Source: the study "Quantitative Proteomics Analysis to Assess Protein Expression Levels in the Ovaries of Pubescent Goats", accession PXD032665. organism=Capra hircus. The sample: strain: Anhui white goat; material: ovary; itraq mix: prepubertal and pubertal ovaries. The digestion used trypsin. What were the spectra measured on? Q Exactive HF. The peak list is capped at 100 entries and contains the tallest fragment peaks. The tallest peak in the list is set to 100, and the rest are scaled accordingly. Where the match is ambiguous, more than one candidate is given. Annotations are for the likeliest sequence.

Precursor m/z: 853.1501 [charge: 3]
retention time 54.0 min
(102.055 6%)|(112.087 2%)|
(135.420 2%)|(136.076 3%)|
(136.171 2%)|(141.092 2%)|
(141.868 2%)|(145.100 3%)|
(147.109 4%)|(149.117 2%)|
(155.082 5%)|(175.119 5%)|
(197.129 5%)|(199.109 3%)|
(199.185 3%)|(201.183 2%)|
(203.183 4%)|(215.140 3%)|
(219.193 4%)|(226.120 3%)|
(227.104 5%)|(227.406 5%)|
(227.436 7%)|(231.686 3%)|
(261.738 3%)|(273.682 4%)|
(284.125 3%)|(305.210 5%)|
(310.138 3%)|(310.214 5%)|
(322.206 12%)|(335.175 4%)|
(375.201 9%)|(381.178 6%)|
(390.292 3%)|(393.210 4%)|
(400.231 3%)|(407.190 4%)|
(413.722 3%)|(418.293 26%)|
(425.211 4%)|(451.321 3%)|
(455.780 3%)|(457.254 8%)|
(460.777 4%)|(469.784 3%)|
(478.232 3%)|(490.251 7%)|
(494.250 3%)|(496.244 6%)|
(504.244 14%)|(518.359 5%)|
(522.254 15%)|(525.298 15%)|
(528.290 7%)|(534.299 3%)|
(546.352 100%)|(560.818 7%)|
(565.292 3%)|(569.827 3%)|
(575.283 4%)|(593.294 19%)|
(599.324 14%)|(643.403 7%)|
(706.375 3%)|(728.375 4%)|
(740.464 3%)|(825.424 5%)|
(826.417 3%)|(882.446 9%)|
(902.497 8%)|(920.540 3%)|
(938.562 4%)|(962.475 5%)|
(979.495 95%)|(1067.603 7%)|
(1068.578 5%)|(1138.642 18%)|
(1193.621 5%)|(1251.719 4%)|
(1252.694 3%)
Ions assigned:
175.119	y1
400.231	y4
457.254	y5
528.290	y6
599.324	y7
728.375	y8
825.424	y9
882.446	y10
979.495	y11
490.251	y11 2+
1193.621	y13
418.293	b1
546.352	b2
643.403	b3
740.464	b4
938.562	b6
1067.603	b7
1138.642	b8
1251.719	b9
962.475	y11-NH3
920.540	b6-H2O
518.359	a2
155.082	int PG
197.129	int LT-H2O
199.109	int PT
215.140	int LT
226.120	int QP
227.104	int PE
284.125	int GPE
381.178	int PGPE
393.210	int PPPT
496.244	int PPTEA
522.254	int PPPTE
593.294	int PPPTEA
102.055	E immonium
112.087	R-NH3 immonium
Top hit: (+304.21)-IQPPPTEALLTLPGPEAAGPAGR
Confidence in the match: 99%
Modified residues: an iTRAQ 8-plex tag on the N-terminus
Formula: C108[13C]7H189N30[15N]O34
Mass error: +2.6 ppm
Measured neutral mass: 2556.428 Da
Order not shown by the fragments: P5-T6, T11-L12, P20-G22